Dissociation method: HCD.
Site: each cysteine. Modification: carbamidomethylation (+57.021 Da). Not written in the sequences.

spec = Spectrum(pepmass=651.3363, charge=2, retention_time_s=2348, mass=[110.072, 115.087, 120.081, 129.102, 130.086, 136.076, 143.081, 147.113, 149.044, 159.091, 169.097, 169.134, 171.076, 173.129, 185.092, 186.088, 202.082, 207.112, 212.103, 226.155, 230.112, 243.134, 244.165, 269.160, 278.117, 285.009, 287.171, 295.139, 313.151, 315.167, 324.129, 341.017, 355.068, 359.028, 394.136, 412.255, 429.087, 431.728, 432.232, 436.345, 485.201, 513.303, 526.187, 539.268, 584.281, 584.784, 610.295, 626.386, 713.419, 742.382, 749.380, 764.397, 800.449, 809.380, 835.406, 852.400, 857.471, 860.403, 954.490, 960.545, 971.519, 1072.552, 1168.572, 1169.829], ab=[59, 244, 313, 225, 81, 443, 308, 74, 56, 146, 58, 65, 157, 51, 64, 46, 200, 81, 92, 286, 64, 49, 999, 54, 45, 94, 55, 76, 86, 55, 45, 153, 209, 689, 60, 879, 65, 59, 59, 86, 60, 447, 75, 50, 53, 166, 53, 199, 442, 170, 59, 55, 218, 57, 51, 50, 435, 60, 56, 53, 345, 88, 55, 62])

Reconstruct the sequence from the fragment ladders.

The 2+ precursor ion, m/z 651.3363, has neutral mass 1300.658 Da.

y ladder (C-terminus first), start = water + proton (19.018):
y1 147.113: +128.095 = K
y2 244.165: +97.052 = P
y4 412.255: +168.090 = possibly A + P
y5 513.303: +101.048 = T
y6 626.386: +113.083 = L/I
y7 713.419: +87.033 = S
y8 800.449: +87.030 = S
y9 857.471: +57.022 = G
y10 971.519: +114.048 = N
y11 1072.552: +101.033 = T
From the last y ion up to MH+: 229.11 = possibly Q + T

Stepping through the b ions from the N-terminus, beginning from a proton (1.007):
b2 143.081: +142.074 = possibly A + A
b3 230.112: +87.031 = S

Sequence with mass gaps: <142.074>STNGSSLT<168.090>PK. L stands for leucine or isoleucine, which have the same mass.

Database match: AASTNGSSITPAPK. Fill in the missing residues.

142.074 Da is AA, whose residues add up to 142.074.
168.090 Da is PA, whose residues add up to 168.090.
The peptide's calculated mass is 1300.662 Da.

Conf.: confident
Annotation: a_2 = 115.087, y_1-H2O = 129.102, y_1-NH3 = 130.086, b_2 = 143.081, y_1 = 147.113, int. PA = 169.097, b_3-H2O = 212.103, y_2-H2O = 226.155, b_3 = 230.112, y_2 = 244.165, b_4-H2O = 313.151, y_4 = 412.255, b_6-NH3 = 485.201, y_5 = 513.303, y_6 = 626.386, y_7 = 713.419, y_8 = 800.449, y_9 = 857.471, y_10-NH3 = 954.490, y_10 = 971.519, y_11 = 1072.552